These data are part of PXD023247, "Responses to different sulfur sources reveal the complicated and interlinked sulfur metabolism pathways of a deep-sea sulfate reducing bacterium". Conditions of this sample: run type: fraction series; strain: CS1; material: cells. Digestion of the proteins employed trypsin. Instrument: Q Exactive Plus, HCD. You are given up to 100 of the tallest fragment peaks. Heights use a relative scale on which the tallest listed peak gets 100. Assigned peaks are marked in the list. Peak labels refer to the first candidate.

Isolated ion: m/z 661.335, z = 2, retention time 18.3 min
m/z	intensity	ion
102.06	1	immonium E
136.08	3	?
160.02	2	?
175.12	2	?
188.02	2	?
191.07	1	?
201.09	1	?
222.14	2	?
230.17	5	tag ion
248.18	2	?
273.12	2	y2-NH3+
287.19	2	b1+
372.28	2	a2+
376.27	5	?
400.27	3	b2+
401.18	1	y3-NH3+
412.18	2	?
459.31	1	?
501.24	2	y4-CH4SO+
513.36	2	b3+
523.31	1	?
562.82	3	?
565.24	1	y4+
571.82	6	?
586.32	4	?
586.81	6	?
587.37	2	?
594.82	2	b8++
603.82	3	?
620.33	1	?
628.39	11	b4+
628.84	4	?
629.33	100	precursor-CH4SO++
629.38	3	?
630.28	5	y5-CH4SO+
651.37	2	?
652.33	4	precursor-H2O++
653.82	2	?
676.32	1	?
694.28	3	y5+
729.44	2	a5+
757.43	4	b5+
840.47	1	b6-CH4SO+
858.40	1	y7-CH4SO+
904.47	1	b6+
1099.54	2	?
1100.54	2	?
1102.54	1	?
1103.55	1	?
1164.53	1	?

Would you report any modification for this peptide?
The answer is yes: a TMT 6/10/11-plex tag on the N-terminus and oxidation on M6.

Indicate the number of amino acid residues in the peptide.
Residues: 9.

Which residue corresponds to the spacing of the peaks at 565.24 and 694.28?
The separation is 129.04, consistent with glutamate (E) at residue mass 129.04.

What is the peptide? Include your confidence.
(tmt)-GIIDEM(ox)QRD
ID confidence: high, 99%

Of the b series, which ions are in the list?
b1, b2, b3, b4, b5, b6 and b8.